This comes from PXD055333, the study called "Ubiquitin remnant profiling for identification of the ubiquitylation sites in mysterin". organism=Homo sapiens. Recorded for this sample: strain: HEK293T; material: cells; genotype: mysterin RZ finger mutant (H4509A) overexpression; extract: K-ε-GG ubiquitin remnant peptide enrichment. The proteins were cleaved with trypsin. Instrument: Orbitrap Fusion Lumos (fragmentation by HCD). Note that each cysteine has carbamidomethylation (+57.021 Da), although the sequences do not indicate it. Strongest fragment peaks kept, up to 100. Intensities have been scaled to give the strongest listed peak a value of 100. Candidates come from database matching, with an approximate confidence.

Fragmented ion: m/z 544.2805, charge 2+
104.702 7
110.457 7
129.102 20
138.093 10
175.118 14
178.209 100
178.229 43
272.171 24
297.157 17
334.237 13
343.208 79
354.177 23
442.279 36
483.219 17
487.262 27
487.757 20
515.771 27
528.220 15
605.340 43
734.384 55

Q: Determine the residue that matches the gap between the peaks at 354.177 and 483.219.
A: For a gap of 129.042, the match is glutamate (E), with residue mass 129.043.

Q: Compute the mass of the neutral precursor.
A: Taking the proton mass 1.00728 off the m/z and then multiplying by 2 gives 1086.546 Da.

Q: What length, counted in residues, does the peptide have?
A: It contains 8 residues.

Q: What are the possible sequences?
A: (pyro)-QK(gg)EYVAPR
Probability correct: 99%
Lower-ranked matches: none

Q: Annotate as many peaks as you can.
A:
* 175.12 = y_1
* 272.17 = y_2
* 343.21 = y_3
* 354.18 = b_2
* 442.28 = y_4
* 483.22 = b_3
* 605.34 = y_5
* 734.38 = y_6

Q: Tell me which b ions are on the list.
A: b2 and b3.

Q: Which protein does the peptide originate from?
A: Importin-8 (IPO8, O15397), residues 314 to 321.

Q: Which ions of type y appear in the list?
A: y1, y2, y3, y4, y5 and y6.

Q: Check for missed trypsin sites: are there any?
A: No site was missed.